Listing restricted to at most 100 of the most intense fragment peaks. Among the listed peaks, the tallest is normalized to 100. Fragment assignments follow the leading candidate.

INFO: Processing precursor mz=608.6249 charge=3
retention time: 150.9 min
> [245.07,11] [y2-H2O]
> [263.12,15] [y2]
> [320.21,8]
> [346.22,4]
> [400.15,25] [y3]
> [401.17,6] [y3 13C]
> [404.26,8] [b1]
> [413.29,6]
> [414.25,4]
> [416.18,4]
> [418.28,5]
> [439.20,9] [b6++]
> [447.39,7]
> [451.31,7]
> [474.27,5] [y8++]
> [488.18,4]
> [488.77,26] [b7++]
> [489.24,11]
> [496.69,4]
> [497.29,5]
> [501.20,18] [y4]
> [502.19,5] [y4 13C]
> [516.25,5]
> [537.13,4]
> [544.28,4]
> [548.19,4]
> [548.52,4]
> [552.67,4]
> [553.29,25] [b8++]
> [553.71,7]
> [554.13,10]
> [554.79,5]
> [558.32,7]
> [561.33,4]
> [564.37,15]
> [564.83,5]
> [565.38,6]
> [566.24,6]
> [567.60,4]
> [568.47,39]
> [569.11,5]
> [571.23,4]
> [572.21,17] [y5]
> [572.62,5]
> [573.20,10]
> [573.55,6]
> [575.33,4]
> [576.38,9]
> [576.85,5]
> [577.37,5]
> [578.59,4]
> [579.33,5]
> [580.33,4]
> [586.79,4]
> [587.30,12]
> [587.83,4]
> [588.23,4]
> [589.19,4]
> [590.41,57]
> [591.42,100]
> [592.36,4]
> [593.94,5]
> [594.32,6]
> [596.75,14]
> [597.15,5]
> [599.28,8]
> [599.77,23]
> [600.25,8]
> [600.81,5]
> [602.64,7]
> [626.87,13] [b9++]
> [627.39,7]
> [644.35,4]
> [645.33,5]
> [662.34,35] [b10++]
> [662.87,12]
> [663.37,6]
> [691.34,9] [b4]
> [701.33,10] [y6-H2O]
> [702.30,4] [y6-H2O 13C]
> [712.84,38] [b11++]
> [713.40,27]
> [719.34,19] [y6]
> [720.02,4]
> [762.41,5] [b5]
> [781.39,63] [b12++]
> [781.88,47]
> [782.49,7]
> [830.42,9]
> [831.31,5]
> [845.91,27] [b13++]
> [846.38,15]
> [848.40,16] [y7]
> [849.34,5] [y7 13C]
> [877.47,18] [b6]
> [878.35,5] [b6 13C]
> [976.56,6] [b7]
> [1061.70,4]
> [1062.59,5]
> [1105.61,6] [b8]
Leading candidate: (tmtpro)-VTGEADVEFATHED, 0.99
Modified residues: a TMTpro tag on the N-terminus; Molecular formula: C72[13C]7H119N17[15N]2O30; Monoisotopic mass: 1822.8546 Da; Precursor mass error: -0.9 ppm; Explained intensity: 39%; Backbone bonds with an ion: 11 of 13; Observed mass: 1822.853 Da; Residues the ladder does not order: T2-E4

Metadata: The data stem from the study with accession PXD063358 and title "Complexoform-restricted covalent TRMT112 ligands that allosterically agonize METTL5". Sample origin: Homo sapiens. Sample details: strain: Ramos; material: cells; extract: streptavidin enrichment of probe-labelled proteins (protein-directed ABPP); method: TMT multiplex, MS3, Orbitrap; multiplexed conditions: DMSO or competitors FWG-1A, FWG-1B, FWG-2A, FWG-2B (50 µM, 3 h) followed by alkyne probes FWG-3A, FWG-3B, FWG-4A, FWG-4B (10 µM, 1 h); fraction: 02. Enzyme: trypsin. Fragmentation = CID. Fragments were measured at unit resolution, so match them within 0.5 m/z.